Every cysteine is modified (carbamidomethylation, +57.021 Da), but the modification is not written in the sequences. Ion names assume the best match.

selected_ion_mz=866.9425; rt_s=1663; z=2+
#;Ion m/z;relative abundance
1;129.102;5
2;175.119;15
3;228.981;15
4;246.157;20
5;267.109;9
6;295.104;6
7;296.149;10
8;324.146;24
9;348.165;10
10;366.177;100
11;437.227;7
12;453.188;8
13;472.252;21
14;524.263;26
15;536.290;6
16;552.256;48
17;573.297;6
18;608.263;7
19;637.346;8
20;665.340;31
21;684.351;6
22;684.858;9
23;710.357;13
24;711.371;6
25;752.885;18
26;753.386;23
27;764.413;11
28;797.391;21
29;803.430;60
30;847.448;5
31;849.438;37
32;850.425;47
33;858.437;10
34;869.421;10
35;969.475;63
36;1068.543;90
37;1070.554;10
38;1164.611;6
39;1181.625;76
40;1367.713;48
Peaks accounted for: nothing assigned
Best match: no confident match
Observed mass: 1731.870 Da

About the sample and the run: Sample conditions: organism: Metallosphaera javensis and Candidatus Micrarchaeota ARM-1; material: whole cells; treatment: co-culture with symbiont ARM-1. The protease here was trypsin. Mass spectrometer Orbitrap Exploris 480, fragmentation HCD.